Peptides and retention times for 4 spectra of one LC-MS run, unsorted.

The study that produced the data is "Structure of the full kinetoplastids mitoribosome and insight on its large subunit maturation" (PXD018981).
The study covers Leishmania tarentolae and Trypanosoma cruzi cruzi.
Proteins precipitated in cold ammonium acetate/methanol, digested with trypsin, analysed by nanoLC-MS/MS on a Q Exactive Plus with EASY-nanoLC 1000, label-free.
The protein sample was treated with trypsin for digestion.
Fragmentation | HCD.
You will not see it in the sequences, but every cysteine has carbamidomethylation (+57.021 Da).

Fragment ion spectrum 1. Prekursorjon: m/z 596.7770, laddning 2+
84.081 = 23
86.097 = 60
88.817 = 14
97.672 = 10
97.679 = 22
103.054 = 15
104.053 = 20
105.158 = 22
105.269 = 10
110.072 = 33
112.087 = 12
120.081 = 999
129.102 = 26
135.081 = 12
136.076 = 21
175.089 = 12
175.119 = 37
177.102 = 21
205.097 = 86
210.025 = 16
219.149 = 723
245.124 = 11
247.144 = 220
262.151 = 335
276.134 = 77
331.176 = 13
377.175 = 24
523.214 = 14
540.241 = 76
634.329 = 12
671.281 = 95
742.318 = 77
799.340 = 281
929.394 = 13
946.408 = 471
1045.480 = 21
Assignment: FVFGAMYDSR
Assignment confidence: 99%
Peak identities:
175.119	y1+ +R
262.151	y2+ +S
377.175	y3+ +D
540.241	y4+ +Y
671.281	y5+ +M
742.318	y6+ +A
799.340	y7+ +G
946.408	y8+ +F
1045.480	y9+ +V
247.144	b2+ +FV
245.124	y2-NH3+
523.214	y4-NH3+
219.149	a2+
177.102	int FG-CO
205.097	int FG
276.134	int FGA
104.053	imm. M
112.087	imm. R-NH3
120.081	imm. F
136.076	imm. Y
Recorded at 111.2 min

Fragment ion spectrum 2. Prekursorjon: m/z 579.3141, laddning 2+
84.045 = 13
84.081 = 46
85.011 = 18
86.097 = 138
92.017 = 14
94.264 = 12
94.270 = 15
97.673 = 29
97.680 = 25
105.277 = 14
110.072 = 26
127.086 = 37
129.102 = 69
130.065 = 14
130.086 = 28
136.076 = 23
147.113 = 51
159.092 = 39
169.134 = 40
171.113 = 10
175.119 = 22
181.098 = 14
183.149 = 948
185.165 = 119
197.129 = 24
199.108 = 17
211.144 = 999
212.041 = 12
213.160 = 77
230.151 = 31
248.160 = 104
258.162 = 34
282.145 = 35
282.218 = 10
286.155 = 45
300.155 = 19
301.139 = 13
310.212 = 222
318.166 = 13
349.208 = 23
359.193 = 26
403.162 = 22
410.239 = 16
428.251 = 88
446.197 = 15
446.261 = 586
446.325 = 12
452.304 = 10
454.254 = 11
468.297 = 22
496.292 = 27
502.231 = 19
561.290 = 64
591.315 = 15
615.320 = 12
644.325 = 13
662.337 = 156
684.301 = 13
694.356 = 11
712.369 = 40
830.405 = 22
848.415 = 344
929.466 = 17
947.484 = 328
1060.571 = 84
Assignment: PLVWTDPTTK
Assignment confidence: 99%
Peak identities:
147.113	y1+ +K
248.160	y2+ +T
349.208	y3+ +T
446.261	y4+ +P
561.290	y5+ +D
662.337	y6+ +T
848.415	y7+ +W
947.484	y8+ +V
1060.571	y9+ +L
211.144	b2+ +PL
310.212	b3+ +V
496.292	b4+ +W
712.369	b6+ +TD
129.102	y1-H2O+
130.086	y1-NH3+
230.151	y2-H2O+
428.251	y4-H2O+
644.325	y6-H2O+
830.405	y7-H2O+
929.466	y8-H2O+
694.356	b6-H2O+
183.149	a2+
282.218	a3+
468.297	a4+
171.113	int PT-CO
181.098	int PT-H2O
185.165	int LV-CO
199.108	int PT
213.160	int LV
258.162	int VW-CO
282.145	int PTT-H2O
286.155	int VW
300.155	int PTT
403.162	int WTD
502.231	int VWTD
84.081	imm. K-NH3
86.097	imm. L/I
159.092	imm. W
Recorded at 88.3 min

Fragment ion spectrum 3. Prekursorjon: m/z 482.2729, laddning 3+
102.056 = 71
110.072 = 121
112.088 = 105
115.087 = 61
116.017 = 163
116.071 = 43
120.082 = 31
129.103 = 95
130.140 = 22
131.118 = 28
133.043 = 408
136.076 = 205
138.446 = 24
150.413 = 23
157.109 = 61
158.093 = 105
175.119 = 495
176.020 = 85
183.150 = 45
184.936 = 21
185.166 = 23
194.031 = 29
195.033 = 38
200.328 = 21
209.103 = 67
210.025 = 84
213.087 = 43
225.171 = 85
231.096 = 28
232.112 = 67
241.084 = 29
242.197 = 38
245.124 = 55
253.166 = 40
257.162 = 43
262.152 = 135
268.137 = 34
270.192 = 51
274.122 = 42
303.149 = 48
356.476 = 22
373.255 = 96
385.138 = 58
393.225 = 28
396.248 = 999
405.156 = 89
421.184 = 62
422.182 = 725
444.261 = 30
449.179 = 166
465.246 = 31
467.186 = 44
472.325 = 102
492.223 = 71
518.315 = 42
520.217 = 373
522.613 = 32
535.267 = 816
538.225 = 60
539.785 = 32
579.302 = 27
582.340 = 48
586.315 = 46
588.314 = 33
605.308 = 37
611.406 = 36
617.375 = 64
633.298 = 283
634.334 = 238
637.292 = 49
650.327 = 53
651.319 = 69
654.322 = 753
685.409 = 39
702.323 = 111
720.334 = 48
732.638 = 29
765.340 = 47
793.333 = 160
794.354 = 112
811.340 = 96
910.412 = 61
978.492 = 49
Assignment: RLPN[+0.9840]GDYRVVVR
Assignment confidence: 90%
Peak identities:
175.119	y1+ +R
373.255	y3+ +VV
472.325	y4+ +V
396.248	y6++ +YR
539.785	y9++ +N[+0.9840]GD
588.314	y10++ +P
270.192	b2+ +RL
654.322	b6+
586.315	b10++
157.109	y1-H2O+
158.093	y1-NH3+
257.162	y2-NH3+
611.406	y5-NH3+
579.302	y10-H2O++
253.166	b2-NH3+
465.246	b4-NH3+
637.292	b6-NH3+
242.197	a2+
385.138	int PN[+0.9840]GD
492.223	int GDYR
112.088	imm. R-NH3
136.076	imm. Y
Recorded at 69.6 min

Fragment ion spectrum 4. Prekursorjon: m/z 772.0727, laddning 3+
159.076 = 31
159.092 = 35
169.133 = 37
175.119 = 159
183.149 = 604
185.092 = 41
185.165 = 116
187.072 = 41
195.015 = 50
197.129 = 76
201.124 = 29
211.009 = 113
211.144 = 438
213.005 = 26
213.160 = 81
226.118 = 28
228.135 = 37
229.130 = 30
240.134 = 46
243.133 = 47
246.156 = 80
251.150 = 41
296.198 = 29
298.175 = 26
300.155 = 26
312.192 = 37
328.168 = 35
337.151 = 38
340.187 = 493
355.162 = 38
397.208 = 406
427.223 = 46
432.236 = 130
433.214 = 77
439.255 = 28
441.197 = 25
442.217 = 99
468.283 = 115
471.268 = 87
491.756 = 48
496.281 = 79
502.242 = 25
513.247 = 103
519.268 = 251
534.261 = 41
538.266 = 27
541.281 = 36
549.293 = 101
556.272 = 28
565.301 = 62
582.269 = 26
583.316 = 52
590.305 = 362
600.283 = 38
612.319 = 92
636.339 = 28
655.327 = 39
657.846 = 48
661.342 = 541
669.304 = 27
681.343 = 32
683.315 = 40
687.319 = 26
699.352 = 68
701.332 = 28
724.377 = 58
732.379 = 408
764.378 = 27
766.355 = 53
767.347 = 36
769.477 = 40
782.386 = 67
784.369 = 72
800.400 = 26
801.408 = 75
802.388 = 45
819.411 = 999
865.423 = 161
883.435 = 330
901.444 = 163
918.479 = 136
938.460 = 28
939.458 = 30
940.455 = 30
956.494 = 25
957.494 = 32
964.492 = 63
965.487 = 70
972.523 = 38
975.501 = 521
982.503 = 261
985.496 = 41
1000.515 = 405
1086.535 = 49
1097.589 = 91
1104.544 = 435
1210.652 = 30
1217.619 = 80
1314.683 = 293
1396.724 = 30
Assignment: VPVMNASTTVPIEGVSAAASWAR
Assignment confidence: 90%
Peak identities:
175.119	y1+ +R
246.156	y2+ +A
432.236	y3+ +W
519.268	y4+ +S
590.305	y5+ +A
661.342	y6+ +A
732.379	y7+ +A
819.411	y8+ +S
918.479	y9+ +V
975.501	y10+ +G
1104.544	y11+ +E
1217.619	y12+ +I
1314.683	y13+ +P
657.846	y13++
197.129	b2+ +VP
296.198	b3+ +V
541.281	b5+ +MN
612.319	b6+ +A
699.352	b7+ +S
800.400	b8+ +T
901.444	b9+ +T
1000.515	b10+ +V
1210.652	b12+ +PI
1396.724	b14+ +EG
229.130	y2-NH3+
502.242	y4-NH3+
801.408	y8-H2O+
802.388	y8-NH3+
957.494	y10-H2O+
1086.535	y11-H2O+
681.343	b7-H2O+
782.386	b8-H2O+
883.435	b9-H2O+
982.503	b10-H2O+
169.133	a2+
972.523	a10+
159.076	int AS
183.149	int PI-CO
187.072	int EG
201.124	int TV
211.144	int PI
243.133	int IE
298.175	int TVP
300.155	int IEG
328.168	int PVM
340.187	int PIE
397.208	int PIEG
439.255	int VPIE
496.281	int PIEGV
513.247	int PVMNA
600.283	int PVMNAS
159.092	imm. W
Recorded at 131.6 min